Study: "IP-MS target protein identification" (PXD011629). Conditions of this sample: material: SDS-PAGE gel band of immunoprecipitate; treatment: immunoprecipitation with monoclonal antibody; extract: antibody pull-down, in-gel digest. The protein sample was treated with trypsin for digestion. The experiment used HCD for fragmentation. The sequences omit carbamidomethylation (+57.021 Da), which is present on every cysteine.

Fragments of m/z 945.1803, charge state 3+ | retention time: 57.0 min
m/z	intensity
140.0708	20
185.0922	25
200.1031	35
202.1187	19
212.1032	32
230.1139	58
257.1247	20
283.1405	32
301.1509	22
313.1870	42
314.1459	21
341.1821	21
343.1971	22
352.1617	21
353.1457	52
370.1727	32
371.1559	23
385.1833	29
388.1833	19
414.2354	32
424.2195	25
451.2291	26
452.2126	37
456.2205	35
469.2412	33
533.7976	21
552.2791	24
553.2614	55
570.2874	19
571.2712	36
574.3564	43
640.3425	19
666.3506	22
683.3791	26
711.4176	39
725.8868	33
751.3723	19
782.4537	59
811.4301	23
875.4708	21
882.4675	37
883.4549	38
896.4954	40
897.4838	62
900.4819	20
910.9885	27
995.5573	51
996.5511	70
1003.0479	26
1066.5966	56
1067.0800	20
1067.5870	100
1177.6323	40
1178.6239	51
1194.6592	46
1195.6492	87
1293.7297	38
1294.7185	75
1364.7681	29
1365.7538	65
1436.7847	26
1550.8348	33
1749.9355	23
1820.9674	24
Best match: QTASVTLQAIAAQNAAVQAVN[+0.9840]AHSNILK, almost certain
Modifications: deamidation on N21 | Monoisotopic mass: 2832.5094 Da | Matched intensity: 73% | Source protein: MICOS complex subunit MIC60 (IMMT, Q16891) | Residues: 230-257 | Order not shown by the fragments: Q1-T2, V5-L7, A12-Q13, S24-K28
Labelled peaks:
140.0708	20	n/a
185.0922	25	n/a
200.1031	35	internal QA
202.1187	19	a2
212.1032	32	b2-H2O
230.1139	58	b2
257.1247	20	internal NAA
283.1405	32	b3-H2O
301.1509	22	b3
313.1870	42	internal LQA
314.1459	21	internal AQN
341.1821	21	n/a
343.1971	22	internal TLQ
352.1617	21	n/a
353.1457	52	n/a
370.1727	32	b4-H2O
371.1559	23	b4-NH3
385.1833	29	internal AAQN
388.1833	19	b4
414.2354	32	internal TLQA
424.2195	25	n/a
451.2291	26	n/a
452.2126	37	n/a
456.2205	35	n/a
469.2412	33	b5-H2O
533.7976	21	n/a
552.2791	24	n/a
553.2614	55	n/a
570.2874	19	b6-H2O
571.2712	36	b6-NH3
574.3564	43	y5
640.3425	19	n/a
666.3506	22	n/a
683.3791	26	y13²⁺
711.4176	39	y6
725.8868	33	n/a
751.3723	19	n/a
782.4537	59	y7
811.4301	23	b8-H2O
875.4708	21	y17²⁺
882.4675	37	b9-H2O
883.4549	38	b9-NH3
896.4954	40	n/a
897.4838	62	y8
900.4819	20	b9
910.9885	27	y18²⁺
995.5573	51	b10-H2O
996.5511	70	y9
1003.0479	26	y20²⁺
1066.5966	56	b11-H2O
1067.0800	20	y21²⁺
1067.5870	100	y10
1177.6323	40	y11-H2O
1178.6239	51	y11-NH3
1194.6592	46	n/a
1195.6492	87	y11
1293.7297	38	n/a
1294.7185	75	y12
1364.7681	29	n/a
1365.7538	65	y13
1436.7847	26	y14
1550.8348	33	y15
1749.9355	23	y17
1820.9674	24	y18